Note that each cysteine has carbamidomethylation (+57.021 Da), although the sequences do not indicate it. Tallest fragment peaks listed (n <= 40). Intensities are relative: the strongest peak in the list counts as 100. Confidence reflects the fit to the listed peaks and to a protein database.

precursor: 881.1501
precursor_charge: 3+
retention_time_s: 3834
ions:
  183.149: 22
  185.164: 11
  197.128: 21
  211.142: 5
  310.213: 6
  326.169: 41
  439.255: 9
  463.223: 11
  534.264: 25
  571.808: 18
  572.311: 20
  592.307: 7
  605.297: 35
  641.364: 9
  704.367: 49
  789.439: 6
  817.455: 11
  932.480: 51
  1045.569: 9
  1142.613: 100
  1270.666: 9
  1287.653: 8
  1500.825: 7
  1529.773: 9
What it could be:
#1 LVPVPSLFFIGNSGAPIDIVAANSSR (90%)
Formula: C121H193N31O35 | Calculated monoisotopic mass: 2640.4275 Da | Explained intensity: 93% | Backbone bonds with an ion: 10 of 25 | Species: Nezara viridula | Neutral mass: 2640.428 Da | Order not fixed by the main ion series: L1-P3, V4-S13, G14-A15, N23-R26
Peaks accounted for: y11 (1142.613) | y9 (932.480) | y7 (704.367) | int. PID (326.169) | y6 (605.297) | y5 (534.264) | int. PI-CO (183.149) | int. VP (197.128) | y11^2 iso1 (572.311) | y11^2 (571.808) | y4 (463.223) | a2 (185.164) | y8 (817.455) | int. PIDI (439.255) | int. PVPSLF (641.364) | y13 (1270.666) | y10 (1045.569) | b3 (310.213) | int. PI (211.142)

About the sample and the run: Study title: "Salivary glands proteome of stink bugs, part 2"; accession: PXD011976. Taxon: Nezara viridula. Experimental condition: material: salivary glands; sex and stage: mature female; extract: soluble protein extract, trypsin digest. Proteins were proteolysed with trypsin. Instrument: Q Exactive Plus.